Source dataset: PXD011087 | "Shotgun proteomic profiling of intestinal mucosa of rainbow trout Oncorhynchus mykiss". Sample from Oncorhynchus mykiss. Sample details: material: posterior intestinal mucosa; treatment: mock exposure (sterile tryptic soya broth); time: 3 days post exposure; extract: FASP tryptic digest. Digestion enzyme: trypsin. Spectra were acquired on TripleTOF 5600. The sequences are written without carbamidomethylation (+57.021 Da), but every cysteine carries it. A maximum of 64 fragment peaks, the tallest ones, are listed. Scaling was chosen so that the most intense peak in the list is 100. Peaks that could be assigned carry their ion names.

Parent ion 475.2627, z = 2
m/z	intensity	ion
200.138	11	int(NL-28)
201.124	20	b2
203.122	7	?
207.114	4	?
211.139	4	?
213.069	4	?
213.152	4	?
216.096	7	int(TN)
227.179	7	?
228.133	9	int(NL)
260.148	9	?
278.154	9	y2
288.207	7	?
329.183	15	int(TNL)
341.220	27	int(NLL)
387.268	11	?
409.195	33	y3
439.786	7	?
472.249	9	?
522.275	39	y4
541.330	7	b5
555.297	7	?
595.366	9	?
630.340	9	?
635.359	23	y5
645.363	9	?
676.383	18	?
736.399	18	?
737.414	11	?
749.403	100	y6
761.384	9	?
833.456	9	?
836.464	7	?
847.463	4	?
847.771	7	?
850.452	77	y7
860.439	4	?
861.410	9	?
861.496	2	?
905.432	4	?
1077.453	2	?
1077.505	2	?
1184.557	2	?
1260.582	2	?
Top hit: VTNLLMMK (confidence 99%)
Formula: C41H76N10O11S2 | Theoretical neutral mass: 948.5136 Da | Precursor error: -2.9 ppm | Explained intensity: 63% | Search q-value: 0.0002 | Stretches of unproven order: M7-K8